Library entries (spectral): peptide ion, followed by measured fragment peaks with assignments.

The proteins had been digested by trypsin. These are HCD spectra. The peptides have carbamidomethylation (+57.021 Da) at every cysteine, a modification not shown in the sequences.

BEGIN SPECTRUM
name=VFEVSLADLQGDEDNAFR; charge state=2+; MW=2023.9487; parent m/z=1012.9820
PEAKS
(158.092,10%) = y1-NH3
(173.128,11%) = int. SL-CO
(175.119,43%) = y1
(183.112,14%) = int. SL-H2O
(187.107,8%) = int. VS
(201.123,32%) = int. SL
(211.107,7%) = int. EV-H2O
(219.149,97%) = a2
(226.118,11%)
(229.117,13%) = int. EV
(232.140,5%)
(242.149,5%) = int. LQ
(247.144,100%) = b2
(249.123,14%) = int. FE-CO
(272.159,10%) = int. SLA
(277.117,66%) = int. FE
(280.129,7%)
(282.180,29%) = int. VSL-H2O
(298.139,16%)
(300.155,10%) = int. LAD
(300.191,9%) = int. VSL
(305.160,8%) = y2-NH3
(310.176,6%)
(316.161,6%)
(322.186,11%) = y2
(328.186,10%)
(348.191,8%) = a3
(355.160,8%)
(369.176,6%)
(376.186,70%) = b3
(387.186,8%) = int. SLAD
(393.222,13%) = y3
(411.223,8%)
(418.201,6%)
(429.249,11%)
(444.249,5%)
(445.206,15%)
(463.217,6%) = int. FEVS
(475.257,5%) = b4
(482.258,7%)
(490.240,9%) = y4-NH3
(500.272,5%)
(507.267,76%) = y4
(558.293,7%)
(622.293,16%) = y5
(733.323,5%) = y6-H2O
(751.335,47%) = y6
(824.405,5%)
(852.400,8%)
(866.360,8%) = y7
(923.384,45%) = y8
(1033.433,9%) = y9-H2O
(1034.418,20%) = y9-NH3
(1051.442,23%) = y9
(1116.487,7%)
(1164.525,56%) = y10
(1206.548,6%)
(1262.526,5%) = y11-NH3
(1279.554,41%) = y11
(1350.590,49%) = y12
(1463.674,16%) = y13
(1511.769,6%)
(1550.704,37%) = y14
(1649.775,8%) = y15
END SPECTRUM
Estimated probability: 99%